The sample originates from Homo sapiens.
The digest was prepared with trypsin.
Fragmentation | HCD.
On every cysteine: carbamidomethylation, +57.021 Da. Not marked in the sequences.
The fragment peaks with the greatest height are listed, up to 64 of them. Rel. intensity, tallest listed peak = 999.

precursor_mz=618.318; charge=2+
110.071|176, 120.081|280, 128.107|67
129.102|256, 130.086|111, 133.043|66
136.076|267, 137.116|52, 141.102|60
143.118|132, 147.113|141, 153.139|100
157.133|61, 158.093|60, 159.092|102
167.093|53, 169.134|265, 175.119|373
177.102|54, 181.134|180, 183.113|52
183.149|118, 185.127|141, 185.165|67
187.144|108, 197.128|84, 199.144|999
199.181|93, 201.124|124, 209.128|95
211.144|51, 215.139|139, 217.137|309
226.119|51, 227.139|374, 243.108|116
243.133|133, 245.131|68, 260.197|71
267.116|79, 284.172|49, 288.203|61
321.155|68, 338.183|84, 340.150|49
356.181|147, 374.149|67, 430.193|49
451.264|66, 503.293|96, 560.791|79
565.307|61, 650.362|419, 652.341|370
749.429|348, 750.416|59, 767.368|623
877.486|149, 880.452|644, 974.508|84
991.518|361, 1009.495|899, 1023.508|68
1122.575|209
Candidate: (ac)-ALELDSNLYR, probability 99%
Calculated monoisotopic mass: 1234.6194 Da | Explained intensity: 50% | Cleavages seen: 9 of 9 | Protein: Myosin-9 (MYH9, P35579) | Position in protein: 746-755 | Organism: Homo sapiens | Residues whose order the peaks leave open: none
Peak assignments: {"136.076": "immonium Y", "158.093": "y1-17", "175.119": "y1", "199.144": "a2", "209.128": "b2-18", "215.139": "internal-LE-28", "227.139": "b2", "243.133": "internal-LE", "321.155": "y2-17", "338.183": "y2", "356.181": "b3", "430.193": "internal-LDSN", "451.264": "y3", "565.307": "y4", "652.341": "y5", "767.368": "y6", "880.452": "y7", "1009.495": "y8", "1122.575": "y9"}